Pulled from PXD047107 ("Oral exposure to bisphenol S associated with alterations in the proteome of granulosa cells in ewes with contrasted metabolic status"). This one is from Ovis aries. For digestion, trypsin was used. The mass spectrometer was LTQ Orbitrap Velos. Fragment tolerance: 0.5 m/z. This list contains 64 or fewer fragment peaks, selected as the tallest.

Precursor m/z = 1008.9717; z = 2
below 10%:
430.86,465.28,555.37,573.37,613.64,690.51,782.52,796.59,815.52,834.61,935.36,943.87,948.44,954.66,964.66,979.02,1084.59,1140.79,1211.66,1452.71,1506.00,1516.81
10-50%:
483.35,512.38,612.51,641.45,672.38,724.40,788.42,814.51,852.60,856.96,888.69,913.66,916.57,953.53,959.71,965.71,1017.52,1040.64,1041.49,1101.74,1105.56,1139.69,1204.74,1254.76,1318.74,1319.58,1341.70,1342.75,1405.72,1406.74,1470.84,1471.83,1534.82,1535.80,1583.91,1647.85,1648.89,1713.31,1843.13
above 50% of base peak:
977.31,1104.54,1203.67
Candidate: IQKLESDVSTQM[+15.9949]EYC[+71.0371]R
Confidence: 85%
PTMs: oxidation on M12 and propionamide on C15
Chemical formula: C83H137N23O31S2
Error: -0.2 ppm
Explained intensity: 60%
Bonds covered: 12 of 15
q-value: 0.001
Measured neutral mass: 2015.929 Da
Fragment annotation: b4 at 483.35, y3 at 512.38, b5 at 612.51, b5 M+1 at 613.64, y4 at 641.45, y5 at 788.42, b7-H2O at 796.59, b7 at 814.51, b7 M+1 at 815.52, y14^2 at 888.69, b8 at 913.66, y6 at 916.57, y7 at 1017.52, b10-NH3 at 1084.59, b10 at 1101.74, y8 at 1104.54, y8 M+1 at 1105.56, y9 at 1203.67, y9 M+1 at 1204.74, b11-H2O at 1211.66, y10 at 1318.74, y10 M+1 at 1319.58, y11 at 1405.72, y11 M+1 at 1406.74, b13 at 1506.00, y12-H2O at 1516.81, y12 at 1534.82, y12 M+1 at 1535.80, y13 at 1647.85, y13 M+1 at 1648.89